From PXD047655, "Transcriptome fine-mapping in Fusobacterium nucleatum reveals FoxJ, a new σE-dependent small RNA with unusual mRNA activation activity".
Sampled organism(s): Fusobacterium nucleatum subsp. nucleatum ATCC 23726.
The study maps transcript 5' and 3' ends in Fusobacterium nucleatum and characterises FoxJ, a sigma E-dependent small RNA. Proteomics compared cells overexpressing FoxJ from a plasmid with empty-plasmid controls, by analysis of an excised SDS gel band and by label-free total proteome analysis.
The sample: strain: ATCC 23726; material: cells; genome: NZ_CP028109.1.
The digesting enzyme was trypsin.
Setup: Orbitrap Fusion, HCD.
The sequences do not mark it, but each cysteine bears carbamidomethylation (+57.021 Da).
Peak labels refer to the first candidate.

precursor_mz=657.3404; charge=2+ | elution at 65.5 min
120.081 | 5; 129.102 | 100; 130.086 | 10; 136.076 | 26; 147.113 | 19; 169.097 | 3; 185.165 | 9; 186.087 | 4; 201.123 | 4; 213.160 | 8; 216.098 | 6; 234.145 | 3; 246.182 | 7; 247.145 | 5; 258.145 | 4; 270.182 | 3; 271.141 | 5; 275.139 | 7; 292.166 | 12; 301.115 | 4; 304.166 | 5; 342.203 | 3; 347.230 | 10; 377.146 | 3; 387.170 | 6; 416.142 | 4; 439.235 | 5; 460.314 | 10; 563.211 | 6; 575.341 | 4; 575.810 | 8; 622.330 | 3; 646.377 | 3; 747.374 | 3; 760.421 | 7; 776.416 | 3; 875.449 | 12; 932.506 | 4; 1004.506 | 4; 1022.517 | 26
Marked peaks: 147.113 [y1], 246.182 [y2], 347.230 [y3], 460.314 [y4], 575.341 [y5], 646.377 [y6], 760.421 [y7], 875.449 [y8], 1022.517 [y9], 575.810 [y10^2], 292.166 [b2], 439.235 [b3], 129.102 [y1-18], 130.086 [y1-17], 1004.506 [y9-18], 275.139 [b2-17], 186.087 [int(NA)], 201.123 [int(TV)], 301.115 [int(DNA)], 377.146 [int(FDN)], 416.142 [int(DNAD)], 120.081 [imm F], 136.076 [imm Y]
Ranked matches:
1) YKFDNADLTVK 99%
Error: -0.1 ppm
Cleavages seen: 10 of 10
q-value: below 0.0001
Taxon: Fusobacterium nucleatum
Neutral mass: 1312.666 Da